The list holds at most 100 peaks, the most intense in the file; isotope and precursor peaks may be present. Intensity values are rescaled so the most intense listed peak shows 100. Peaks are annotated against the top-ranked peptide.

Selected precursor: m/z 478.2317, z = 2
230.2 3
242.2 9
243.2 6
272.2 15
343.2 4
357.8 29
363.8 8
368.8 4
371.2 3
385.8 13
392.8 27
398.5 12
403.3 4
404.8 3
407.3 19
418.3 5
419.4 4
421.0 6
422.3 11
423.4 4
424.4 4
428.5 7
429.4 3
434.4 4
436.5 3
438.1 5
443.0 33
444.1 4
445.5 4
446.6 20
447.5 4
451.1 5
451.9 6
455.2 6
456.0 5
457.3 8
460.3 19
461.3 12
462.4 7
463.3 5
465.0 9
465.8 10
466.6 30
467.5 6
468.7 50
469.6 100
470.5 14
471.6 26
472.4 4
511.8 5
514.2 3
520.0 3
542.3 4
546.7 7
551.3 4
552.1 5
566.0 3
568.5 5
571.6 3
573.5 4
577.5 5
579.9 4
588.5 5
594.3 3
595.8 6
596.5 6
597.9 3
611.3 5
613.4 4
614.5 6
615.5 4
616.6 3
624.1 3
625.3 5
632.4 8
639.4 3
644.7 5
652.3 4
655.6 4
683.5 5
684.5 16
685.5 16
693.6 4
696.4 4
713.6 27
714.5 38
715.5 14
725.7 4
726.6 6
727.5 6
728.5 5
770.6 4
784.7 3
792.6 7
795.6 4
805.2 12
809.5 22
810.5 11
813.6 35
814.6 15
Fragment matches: y5+ = 684.5, y6+ +E = 813.6, y6++ = 407.3, y7++ +A = 443.0, b3+ +AAE = 272.2, b6+ +NM(+15.99)Y = 696.4, b7+ +I = 809.5, y6-H2O+ = 795.6, precursor-H2O++ = 469.6, b7+ isotope = 810.5, y6+ isotope = 814.6
Putative IDs:
1. AAENM(+15.99)YIK, probability 99%
PTMs: oxidation on M5; Formula: C41H66N10O14S; Calculated mass: 954.4481 Da; Precursor error: +0.8 ppm; Explained intensity: 28%; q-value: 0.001; Protein: Uncharacterized protein (SELMODRAFT_450678, D8T0I9); Residues: 35-42; Order taken from the database: N4-Y6

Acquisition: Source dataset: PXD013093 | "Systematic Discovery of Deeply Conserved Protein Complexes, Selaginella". Sampled organism(s): Selaginella moellendorffii. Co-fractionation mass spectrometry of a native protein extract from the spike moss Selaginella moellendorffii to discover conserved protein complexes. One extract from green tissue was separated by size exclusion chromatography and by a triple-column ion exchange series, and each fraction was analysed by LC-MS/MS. Conditions of this sample: run type: fraction series; material: green tissue; extract: native protein extract, size exclusion chromatography; fraction: SEC fraction 05. The peptides result from digestion with trypsin. Mass spectrometer: Orbitrap Fusion Lumos. Expect fragment mass errors of up to 0.5 m/z.